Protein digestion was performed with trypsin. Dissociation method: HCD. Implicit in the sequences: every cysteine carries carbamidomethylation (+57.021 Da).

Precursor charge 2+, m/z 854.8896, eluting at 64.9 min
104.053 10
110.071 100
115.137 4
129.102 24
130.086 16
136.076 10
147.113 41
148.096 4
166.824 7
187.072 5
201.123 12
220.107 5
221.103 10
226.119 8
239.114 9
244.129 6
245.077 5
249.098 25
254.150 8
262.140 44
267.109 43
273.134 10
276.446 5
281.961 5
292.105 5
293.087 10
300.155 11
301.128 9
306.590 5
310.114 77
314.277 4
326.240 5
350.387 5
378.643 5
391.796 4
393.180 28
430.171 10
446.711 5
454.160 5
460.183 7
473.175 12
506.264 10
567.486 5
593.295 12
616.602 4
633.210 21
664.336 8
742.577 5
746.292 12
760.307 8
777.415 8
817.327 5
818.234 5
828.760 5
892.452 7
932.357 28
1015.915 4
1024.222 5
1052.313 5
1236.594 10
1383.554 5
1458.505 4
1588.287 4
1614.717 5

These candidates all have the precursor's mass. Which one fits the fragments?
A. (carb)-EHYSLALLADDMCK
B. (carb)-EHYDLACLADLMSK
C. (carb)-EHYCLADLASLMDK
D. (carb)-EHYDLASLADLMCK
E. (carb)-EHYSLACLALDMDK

Result: C, (carb)-EHYCLADLASLMDK. Matched b and y ion counts: 4 for A, 8 for B, 15 for C, 4 for D and 6 for E.

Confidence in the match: 0.99
Labelled peaks:
110.07	immonium H
310.11	b(2)
262.14	y(2)
147.11	y(1)
393.18	y(3)
932.36	b(7)
129.10	y(1)-H2O
633.21	b(4)
130.09	y(1)-NH3
201.12	int(SL)
473.18	b(3)
746.29	b(5)
593.30	y(5)
300.16	int(LAD)
506.26	y(4)
1236.59	y(11)
104.05	immonium M
273.13	int(HY-CO)
136.08	immonium Y
301.13	int(HY)
777.42	y(7)
664.34	y(6)
460.18	int(CLAD)
892.45	y(8)
244.13	y(2)-H2O
817.33	b(6)
292.11	b(2)-H2O
187.07	int(AD)